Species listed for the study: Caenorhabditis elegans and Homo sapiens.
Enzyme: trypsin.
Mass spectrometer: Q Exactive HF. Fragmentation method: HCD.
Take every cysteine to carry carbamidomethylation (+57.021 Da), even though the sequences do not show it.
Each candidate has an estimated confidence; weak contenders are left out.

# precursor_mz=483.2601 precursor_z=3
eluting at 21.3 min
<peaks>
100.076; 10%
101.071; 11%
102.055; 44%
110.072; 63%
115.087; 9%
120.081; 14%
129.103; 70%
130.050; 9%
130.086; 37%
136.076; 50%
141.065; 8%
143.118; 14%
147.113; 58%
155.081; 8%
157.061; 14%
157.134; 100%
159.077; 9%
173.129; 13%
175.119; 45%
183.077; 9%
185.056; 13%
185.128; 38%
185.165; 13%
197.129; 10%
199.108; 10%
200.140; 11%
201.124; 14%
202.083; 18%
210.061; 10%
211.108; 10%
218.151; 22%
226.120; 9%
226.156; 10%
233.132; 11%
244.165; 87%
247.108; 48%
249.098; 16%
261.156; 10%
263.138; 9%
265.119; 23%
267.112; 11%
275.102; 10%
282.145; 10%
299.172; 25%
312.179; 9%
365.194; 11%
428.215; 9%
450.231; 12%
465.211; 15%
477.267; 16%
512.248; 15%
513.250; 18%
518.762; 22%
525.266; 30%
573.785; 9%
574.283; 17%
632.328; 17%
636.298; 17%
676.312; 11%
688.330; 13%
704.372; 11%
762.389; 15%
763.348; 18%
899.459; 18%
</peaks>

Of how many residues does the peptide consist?
14 residues in total.

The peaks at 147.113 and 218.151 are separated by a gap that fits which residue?
The distance between the peaks is 71.038, which fits the residue mass of alanine (A), 71.037.

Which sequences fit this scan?
ALVQHHDAVTGTAK
ID confidence: confident

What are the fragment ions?
147.113: y(1) +K, 218.151: y(2) +A, 477.267: y(5) +TGT, 899.459: y(9), 450.231: y(9)++, 518.762: y(10)++ +H, 632.328: y(12)++ +VQ, 185.128: b(2) +AL, 129.103: y(1)-H2O, 130.086: y(1)-NH3, 200.140: y(2)-H2O, 201.124: y(2)-NH3, 573.785: y(11)-H2O++, 574.283: y(11)-NH3++, 157.134: a(2), 365.194: internal VQH, 101.071: Imm-Q, 110.072: Imm-H

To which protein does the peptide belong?
Alpha-mannosidase (aman-1, Q20829, Caenorhabditis elegans), residues 407 to 420.

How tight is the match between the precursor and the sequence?
Expected m/z 483.2599; deviation +0.4 ppm.

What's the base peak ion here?
The signal at m/z 157.134 is annotated a(2): the first 2 residues (AL), charge 1+, minus CO.

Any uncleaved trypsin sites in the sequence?
Count: 0.